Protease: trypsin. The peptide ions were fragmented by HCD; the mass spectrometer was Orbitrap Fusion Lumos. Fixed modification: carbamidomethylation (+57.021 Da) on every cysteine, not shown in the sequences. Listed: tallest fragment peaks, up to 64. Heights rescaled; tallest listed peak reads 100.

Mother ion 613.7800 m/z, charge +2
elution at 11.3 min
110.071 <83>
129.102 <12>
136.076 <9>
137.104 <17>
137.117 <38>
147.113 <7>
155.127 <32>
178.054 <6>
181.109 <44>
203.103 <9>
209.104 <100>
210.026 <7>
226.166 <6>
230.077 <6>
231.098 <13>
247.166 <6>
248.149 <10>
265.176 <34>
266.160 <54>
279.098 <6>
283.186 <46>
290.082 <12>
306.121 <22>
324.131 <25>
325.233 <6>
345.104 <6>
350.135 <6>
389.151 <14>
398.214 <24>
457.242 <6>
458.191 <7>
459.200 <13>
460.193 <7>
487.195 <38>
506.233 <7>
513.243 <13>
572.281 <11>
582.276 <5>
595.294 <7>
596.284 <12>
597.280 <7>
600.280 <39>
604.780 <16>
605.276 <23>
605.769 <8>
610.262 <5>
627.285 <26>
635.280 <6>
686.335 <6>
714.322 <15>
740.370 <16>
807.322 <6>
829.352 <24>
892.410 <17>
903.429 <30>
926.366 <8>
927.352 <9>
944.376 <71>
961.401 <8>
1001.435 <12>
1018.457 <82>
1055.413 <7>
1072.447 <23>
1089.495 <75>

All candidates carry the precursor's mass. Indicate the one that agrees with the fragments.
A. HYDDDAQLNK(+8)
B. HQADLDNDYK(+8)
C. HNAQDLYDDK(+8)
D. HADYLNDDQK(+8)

D, i.e. HADYLNDDQK(+8). b and y ions matched in the spectrum: 3 for A, 3 for B, 3 for C and 16 for D.

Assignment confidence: very high
Peak annotations: 155.127: y(1), 283.186: y(2), 398.214: y(3), 513.243: y(4), 627.285: y(5), 740.370: y(6), 903.429: y(7), 1018.457: y(8), 1089.495: y(9), 209.104: b(2), 324.131: b(3), 487.195: b(4), 600.280: b(5), 714.322: b(6), 829.352: b(7), 944.376: b(8), 137.117: y(1)-H2O, 265.176: y(2)-H2O, 266.160: y(2)-NH3, 610.262: y(5)-NH3, 1001.435: y(8)-NH3, 306.121: b(3)-H2O, 926.366: b(8)-H2O, 927.352: b(8)-NH3, 1055.413: b(9)-NH3, 181.109: a(2), 459.200: a(4), 572.281: a(5), 604.780: prec-H2O++, 230.077: internal ND, 279.098: internal DY, 345.104: internal NDD, 350.135: internal ADY, 458.191: internal LNDD, 110.071: Imm-H, 136.076: Imm-Y, 605.276: prec-H2O++ isotope